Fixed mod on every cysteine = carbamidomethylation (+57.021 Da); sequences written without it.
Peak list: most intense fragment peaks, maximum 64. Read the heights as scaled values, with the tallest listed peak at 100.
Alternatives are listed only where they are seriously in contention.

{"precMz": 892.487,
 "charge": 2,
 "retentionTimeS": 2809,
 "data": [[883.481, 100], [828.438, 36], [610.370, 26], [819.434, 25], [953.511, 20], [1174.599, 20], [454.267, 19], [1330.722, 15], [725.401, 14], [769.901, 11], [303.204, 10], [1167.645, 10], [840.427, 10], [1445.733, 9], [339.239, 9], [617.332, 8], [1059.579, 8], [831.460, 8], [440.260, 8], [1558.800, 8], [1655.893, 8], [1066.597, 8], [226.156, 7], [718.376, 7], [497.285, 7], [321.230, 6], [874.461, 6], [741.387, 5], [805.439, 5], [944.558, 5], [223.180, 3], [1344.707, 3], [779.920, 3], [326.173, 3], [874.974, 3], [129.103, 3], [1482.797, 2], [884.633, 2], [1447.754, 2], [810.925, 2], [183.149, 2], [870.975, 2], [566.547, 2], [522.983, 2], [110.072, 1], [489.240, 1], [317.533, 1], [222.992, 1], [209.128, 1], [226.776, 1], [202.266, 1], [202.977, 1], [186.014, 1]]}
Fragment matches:
  303.204 y3
  440.260 y4
  497.285 y5
  610.370 y6
  725.401 y7
  840.427 y8
  953.511 y9
  1066.597 y10
  1167.645 y11
  1330.722 y12
  1445.733 y13
  1558.800 y14
  779.920 y14++
  1655.893 y15
  828.438 y15++
  226.156 b2
  339.239 b3
  454.267 b4
  617.332 b5
  718.376 b6
  831.460 b7
  944.558 b8
  1059.579 b9
  1174.599 b10
  1344.707 b12
  741.387 b13++
  769.901 b14++
  819.434 b15++
  129.103 y1-H2O
  209.128 b2-NH3
  321.230 b3-H2O
  810.925 b15-NH3++
  883.481 p-H2O++
  326.173 internal-PID
  489.240 internal-PIDY
  110.072 Imm-H
Ranked matches:
1. KPIDYTILDDIGHGVK	0.99
Formula: C81H130N20O25
Cleavages seen: 15 of 15
Species: Homo sapiens
Order not shown by the fragments: none

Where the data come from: The analysed material came from Homo sapiens. Digestion enzyme: trypsin. Frag. method: HCD.